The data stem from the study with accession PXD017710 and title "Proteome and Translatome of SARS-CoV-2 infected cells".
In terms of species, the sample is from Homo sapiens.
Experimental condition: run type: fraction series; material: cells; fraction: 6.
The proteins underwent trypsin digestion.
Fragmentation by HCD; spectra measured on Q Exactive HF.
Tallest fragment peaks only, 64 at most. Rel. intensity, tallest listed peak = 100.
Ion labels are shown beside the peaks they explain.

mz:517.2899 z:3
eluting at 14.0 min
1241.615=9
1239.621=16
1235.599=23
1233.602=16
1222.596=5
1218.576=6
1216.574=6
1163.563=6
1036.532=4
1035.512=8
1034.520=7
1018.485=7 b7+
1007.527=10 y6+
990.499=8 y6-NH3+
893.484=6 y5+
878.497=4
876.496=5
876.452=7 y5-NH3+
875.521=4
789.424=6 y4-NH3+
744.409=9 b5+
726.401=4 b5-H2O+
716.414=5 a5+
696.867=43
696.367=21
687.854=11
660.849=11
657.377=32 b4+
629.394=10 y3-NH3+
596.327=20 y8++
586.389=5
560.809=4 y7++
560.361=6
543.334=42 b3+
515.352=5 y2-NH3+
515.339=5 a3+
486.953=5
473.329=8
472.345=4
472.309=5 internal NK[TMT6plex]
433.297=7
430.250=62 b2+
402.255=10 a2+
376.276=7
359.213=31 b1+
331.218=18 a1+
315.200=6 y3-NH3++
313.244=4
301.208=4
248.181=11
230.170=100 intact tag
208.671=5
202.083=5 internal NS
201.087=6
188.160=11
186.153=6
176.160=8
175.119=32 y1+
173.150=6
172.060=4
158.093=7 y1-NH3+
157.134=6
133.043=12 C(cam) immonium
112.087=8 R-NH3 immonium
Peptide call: [TMT6plex]-EALNSC[Carbamidomethyl]NK[TMT6plex]R, confident
PTMs: a TMT 6/10/11-plex tag on the N-terminus, carbamidomethylation on C6 and a TMT 6/10/11-plex tag on K8; Bonds covered: 7 of 8; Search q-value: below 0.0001; Protein match: Nucleolin (NCL, P19338); Location: 538-546; Taxon: Homo sapiens